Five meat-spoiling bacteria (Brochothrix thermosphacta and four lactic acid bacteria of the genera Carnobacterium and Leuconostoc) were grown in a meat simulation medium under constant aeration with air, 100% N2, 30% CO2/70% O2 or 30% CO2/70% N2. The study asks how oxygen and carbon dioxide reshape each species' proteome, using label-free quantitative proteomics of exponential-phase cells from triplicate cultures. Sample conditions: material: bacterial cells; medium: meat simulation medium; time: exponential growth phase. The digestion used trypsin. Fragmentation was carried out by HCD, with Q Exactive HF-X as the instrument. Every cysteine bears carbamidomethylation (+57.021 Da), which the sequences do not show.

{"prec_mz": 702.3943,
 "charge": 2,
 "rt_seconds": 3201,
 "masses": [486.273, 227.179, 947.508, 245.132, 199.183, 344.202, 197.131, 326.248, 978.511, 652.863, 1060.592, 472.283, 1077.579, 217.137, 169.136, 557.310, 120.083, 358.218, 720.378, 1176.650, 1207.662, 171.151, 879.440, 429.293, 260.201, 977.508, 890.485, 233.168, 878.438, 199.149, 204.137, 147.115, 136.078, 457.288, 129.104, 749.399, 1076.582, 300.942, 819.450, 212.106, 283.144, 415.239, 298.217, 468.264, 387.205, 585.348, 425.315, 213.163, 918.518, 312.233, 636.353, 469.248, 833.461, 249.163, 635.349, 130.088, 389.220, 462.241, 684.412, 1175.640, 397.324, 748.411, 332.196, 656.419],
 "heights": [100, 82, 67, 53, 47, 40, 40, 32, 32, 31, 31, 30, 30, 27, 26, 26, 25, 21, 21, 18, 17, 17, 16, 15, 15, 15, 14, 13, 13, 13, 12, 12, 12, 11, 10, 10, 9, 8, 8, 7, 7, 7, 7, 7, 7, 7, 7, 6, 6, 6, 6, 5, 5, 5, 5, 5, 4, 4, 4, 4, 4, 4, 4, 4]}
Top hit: VPFIGGLYAPGQGK
Probability correct: 90%
Formula: C67H102N16O17
Error: +9.4 ppm
Explained intensity: 58%
Cleavages seen: 13 of 13
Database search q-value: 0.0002
Precursor neutral mass: 1402.774 Da
Annotated peaks: y1 +K 147.115 | y2 +G 204.137 | y3 +Q 332.196 | y4 +G 389.220 | y5 +P 486.273 | y6 +A 557.310 | y7 +Y 720.378 | y8 +L 833.461 | y9 +G 890.485 | y10 +G 947.508 | y11 +I 1060.592 | y12 +F 1207.662 | y13^2 +P 652.863 | b2 +VP 197.131 | b3 +F 344.202 | b4 +I 457.288 | b7 +GGL 684.412 | b9 +YA 918.518 | y1-18 129.104 | y1-17 130.088 | y5-17 469.248 | a2 169.136 | a4 429.293 | a7 656.419 | internal PF-28 217.137 | internal PF 245.132 | internal PGQ 283.144 | internal PFI 358.218 | internal PFIG 415.239 | internal PFIGGL 585.348 | Imm-F 120.083 | Imm-Y 136.078
Probably mixed in: LLVVVENYPDLK/2 at m/z 701.42, with b2 227.179 | y2 260.201 | b3 326.248 | b4 425.315 | y4 472.283 | y5 635.349 | y7 878.438 | y8 977.508 | y9 1076.582 | y10 1175.640